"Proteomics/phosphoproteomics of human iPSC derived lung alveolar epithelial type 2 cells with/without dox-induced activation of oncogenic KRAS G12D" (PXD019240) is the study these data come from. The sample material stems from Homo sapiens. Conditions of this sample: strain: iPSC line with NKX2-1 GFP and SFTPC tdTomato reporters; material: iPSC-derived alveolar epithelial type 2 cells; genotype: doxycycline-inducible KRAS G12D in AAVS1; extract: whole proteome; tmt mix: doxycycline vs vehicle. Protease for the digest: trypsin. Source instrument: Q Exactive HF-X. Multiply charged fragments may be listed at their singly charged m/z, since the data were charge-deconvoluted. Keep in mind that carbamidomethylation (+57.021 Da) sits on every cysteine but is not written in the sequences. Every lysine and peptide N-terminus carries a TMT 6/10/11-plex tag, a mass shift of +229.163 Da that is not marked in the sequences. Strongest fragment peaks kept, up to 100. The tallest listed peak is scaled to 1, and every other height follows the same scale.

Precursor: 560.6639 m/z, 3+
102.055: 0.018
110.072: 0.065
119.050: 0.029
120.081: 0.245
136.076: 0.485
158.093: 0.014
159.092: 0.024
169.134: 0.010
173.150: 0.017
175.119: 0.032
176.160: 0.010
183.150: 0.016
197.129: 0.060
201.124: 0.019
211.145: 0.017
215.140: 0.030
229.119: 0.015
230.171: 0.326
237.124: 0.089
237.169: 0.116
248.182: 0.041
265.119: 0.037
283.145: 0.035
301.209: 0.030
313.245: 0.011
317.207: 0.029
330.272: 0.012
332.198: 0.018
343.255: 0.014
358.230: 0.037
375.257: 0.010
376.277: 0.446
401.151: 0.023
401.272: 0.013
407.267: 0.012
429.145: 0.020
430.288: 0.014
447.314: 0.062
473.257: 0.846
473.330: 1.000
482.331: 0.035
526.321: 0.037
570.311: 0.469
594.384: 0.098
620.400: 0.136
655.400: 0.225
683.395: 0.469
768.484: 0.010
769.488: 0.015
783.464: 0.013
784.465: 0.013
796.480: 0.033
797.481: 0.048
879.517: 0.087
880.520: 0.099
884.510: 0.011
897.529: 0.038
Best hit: AGDPILTYFPK, probability 99%
PTMs: only the fixed ones
Precursor mass error: -0.1 ppm
Cleavages seen: 10 of 10
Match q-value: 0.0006
Species: Homo sapiens
Residues whose order the peaks leave open: none
Marked peaks: 376.277 y1 | 473.330 y2 | 237.169 y2^2 | 620.400 y3 | 783.464 y4 | 884.510 y5 | 301.209 b1 | 358.230 b2 | 473.257 b3 | 570.311 b4 | 683.395 b5 | 796.480 b6 | 897.529 b7 | 879.517 b7-H2O | 655.400 a5 | 768.484 a6 | 183.150 int PI-CO | 197.129 int LT-H2O | 211.145 int PI | 215.140 int LT | 237.124 int TY-CO | 265.119 int TY | 120.081 imm F | 136.076 imm Y | 230.171 cleaved tag